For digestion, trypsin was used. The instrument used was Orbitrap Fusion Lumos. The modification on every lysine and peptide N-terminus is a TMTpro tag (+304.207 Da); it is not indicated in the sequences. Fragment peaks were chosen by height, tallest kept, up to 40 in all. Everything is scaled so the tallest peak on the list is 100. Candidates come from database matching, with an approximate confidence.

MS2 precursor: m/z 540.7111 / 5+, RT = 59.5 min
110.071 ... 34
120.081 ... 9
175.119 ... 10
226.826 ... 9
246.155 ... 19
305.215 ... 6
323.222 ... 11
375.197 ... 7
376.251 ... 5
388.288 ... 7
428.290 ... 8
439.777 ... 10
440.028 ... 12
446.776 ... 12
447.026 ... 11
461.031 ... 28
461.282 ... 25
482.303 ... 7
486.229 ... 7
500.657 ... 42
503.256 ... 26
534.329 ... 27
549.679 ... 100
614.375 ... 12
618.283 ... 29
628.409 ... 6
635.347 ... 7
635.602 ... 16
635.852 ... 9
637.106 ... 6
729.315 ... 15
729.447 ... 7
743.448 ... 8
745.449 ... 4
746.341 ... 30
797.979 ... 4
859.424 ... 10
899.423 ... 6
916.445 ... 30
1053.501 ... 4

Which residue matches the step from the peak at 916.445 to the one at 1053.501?
The spacing of 137.056 matches histidine (H), whose residue mass is 137.059.

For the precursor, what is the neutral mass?
2698.519 Da, i.e. (m/z − 1.00728) × 5.

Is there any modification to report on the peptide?
No, none.

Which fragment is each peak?
110.07: immonium H
120.08: immonium F
175.12: y1
246.16: y2
305.22: whole tag
323.22: b3^2
375.20: y3
376.25: b1
428.29: b5^2
486.23: y4-17
500.66: b8^3
503.26: y4
534.33: b7^2
549.68: b9^3
614.38: b11^3
618.28: y5
628.41: b3-17
729.32: y6-17
746.34: y6
859.42: y7
899.42: y8-17
916.45: y8
1053.50: y9

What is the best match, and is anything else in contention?
  ALRPLPDKFHGLQDQEAR: 99%

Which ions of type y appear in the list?
y1, y2, y3, y4, y5, y6, y7, y8 and y9.

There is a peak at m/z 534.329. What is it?
At m/z 534.329 the ion is b7^2, which denotes the first 7 residues (ALRPLPD), charge 2+.

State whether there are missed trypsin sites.
After K8; 1 in total.

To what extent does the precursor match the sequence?
Calculated m/z 540.7106 implies an error of +1.0 ppm.